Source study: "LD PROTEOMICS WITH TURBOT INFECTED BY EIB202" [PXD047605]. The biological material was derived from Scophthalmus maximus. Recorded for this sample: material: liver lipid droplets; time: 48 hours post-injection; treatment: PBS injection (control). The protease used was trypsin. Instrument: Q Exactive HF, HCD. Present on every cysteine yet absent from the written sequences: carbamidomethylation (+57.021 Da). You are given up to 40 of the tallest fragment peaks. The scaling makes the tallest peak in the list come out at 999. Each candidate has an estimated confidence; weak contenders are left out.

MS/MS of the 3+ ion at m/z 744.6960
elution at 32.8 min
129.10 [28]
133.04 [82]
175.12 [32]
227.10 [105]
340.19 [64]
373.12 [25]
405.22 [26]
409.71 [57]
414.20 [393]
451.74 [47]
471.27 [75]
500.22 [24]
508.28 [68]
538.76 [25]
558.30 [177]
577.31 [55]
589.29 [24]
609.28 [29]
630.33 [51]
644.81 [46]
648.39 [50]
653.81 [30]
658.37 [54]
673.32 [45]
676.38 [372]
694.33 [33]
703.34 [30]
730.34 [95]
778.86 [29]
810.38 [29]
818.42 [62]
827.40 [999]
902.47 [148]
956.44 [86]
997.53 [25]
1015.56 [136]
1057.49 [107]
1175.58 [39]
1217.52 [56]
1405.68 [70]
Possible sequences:
1) GPHLTAVPELCTEPGDSPQAR [almost certain]
Modified residues: only the fixed ones; Matched intensity: 90%; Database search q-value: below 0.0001
Fragment annotation:
129.10 [28] unknown
133.04 [82] imm. C(cam)
175.12 [32] y1
227.10 [105] int. PE
340.19 [64] int. PEL
373.12 [25] unknown
405.22 [26] b4
409.71 [57] unknown
414.20 [393] y8^2+
451.74 [47] b9^2+
471.27 [75] y4
500.22 [24] int. PELC
508.28 [68] b10^2+
538.76 [25] unknown
558.30 [177] y5
577.31 [55] b6
589.29 [24] unknown
609.28 [29] unknown
630.33 [51] unknown
644.81 [46] unknown
648.39 [50] a7
653.81 [30] unknown
658.37 [54] b7-H2O
673.32 [45] y6
676.38 [372] b7
694.33 [33] b13-H2O^2+
703.34 [30] b13^2+
730.34 [95] y7
778.86 [29] y14^2+
810.38 [29] y8-NH3
818.42 [62] unknown
827.40 [999] y8
902.47 [148] b9
956.44 [86] y9
997.53 [25] unknown
1015.56 [136] b10
1057.49 [107] y10
1175.58 [39] b11
1217.52 [56] y11
1405.68 [70] b13